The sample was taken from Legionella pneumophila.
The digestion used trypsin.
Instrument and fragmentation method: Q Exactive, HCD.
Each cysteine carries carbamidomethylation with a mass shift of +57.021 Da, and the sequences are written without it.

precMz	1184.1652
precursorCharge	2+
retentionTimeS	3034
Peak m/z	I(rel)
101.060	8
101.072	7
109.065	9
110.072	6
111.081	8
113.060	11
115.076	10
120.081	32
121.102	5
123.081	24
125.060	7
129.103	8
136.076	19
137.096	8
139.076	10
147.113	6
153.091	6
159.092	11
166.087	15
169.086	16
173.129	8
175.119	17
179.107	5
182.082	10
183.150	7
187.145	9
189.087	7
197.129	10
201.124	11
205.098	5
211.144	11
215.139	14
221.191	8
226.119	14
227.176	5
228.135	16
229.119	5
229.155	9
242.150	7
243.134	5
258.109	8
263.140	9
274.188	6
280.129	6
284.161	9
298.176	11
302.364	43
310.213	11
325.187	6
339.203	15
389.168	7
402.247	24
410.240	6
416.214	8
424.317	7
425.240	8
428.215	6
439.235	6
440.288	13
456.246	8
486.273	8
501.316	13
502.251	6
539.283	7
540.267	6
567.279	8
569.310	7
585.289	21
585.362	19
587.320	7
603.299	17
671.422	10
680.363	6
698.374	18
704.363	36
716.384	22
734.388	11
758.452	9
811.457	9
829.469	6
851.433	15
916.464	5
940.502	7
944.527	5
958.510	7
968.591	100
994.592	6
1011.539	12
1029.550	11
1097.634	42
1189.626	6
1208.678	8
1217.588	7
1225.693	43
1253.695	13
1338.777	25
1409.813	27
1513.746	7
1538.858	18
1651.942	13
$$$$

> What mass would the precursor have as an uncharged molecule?
Applying (m/z − 1.00728) × 2 yields 2366.316 Da.

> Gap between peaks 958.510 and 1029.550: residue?
Difference 71.040, in line with alanine (A) (residue mass 71.037).

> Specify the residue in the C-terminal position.
Arginine (R).

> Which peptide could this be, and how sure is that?
#1 TLTSAEILEALQEPLSGIVGAVR - almost certain

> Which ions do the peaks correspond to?
m/z 101.072: immonium Q
m/z 173.129: internal LS-CO
m/z 175.119: y1
m/z 183.150: internal PL-CO
m/z 187.145: a2
m/z 189.087: internal TS
m/z 197.129: b2-H2O
m/z 201.124: internal LS
m/z 211.144: internal PL
m/z 215.139: b2
m/z 227.176: internal IL
m/z 228.135: internal VGA
m/z 242.150: internal LQ
m/z 243.134: internal EI
m/z 258.109: internal QE
m/z 274.188: y2
m/z 298.176: b3-H2O
m/z 389.168: internal TSAE
m/z 402.247: y4
m/z 456.246: b5-H2O
m/z 501.316: y5
m/z 585.289: b6-H2O
m/z 603.299: b6
m/z 671.422: y7
m/z 698.374: b7-H2O
m/z 716.384: b7
m/z 758.452: y8
m/z 811.457: b8-H2O
m/z 829.469: b8
m/z 940.502: b9-H2O
m/z 958.510: b9
m/z 968.591: y10
m/z 1011.539: b10-H2O
m/z 1029.550: b10
m/z 1097.634: y11
m/z 1225.693: y12
m/z 1338.777: y13
m/z 1409.813: y14
m/z 1538.858: y15
m/z 1651.942: y16

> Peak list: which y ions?
y1, y2, y4, y5, y7, y8, y10, y11, y12, y13, y14, y15 and y16.